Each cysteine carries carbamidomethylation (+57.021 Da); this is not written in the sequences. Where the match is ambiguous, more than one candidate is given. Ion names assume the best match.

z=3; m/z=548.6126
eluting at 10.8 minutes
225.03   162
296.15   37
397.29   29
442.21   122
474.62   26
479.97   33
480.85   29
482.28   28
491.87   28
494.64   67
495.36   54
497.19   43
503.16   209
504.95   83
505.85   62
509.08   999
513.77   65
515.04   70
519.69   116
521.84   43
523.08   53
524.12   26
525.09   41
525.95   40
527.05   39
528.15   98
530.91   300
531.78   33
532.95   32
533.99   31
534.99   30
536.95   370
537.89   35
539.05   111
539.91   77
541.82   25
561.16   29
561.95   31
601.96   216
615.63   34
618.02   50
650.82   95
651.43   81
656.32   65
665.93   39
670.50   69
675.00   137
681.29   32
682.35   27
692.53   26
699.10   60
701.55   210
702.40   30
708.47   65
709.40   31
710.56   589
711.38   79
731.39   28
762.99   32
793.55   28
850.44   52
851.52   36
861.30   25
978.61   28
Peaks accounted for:
ion	m/z
y4	442.21
y6	656.32
y8	850.44
y9++	482.28
y13++	675.00
y14++	710.56
y15+++	519.69
b2	225.03
b3	296.15
b7	681.29
b12++	601.96
b13++	670.50
b15++	762.99
b15+++	509.08
y14-H2O++	701.55
Rank 1: SHANIGTIGHVDHGKT
Confidence in the match: 99%
PTMs: none
Chemical formula: C69H110N24O23
Monoisotopic mass: 1642.8176 Da
Mass error: -1.0 ppm
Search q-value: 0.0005
Source protein: Elongation factor Tu (tuf, P33166)
Protein positions: 11-26
Measured neutral mass: 1642.816 Da

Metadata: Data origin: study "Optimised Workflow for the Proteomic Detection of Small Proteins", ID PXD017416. Source species: Bacillus subtilis subsp. subtilis str. 168. The sample: strain: 168 trp+; material: cells (intracellular proteins); extract: Lys-C digest; method: LTQ Orbitrap Elite, CID. Dissociation method: CID. Expect fragment mass errors of up to 0.5 m/z.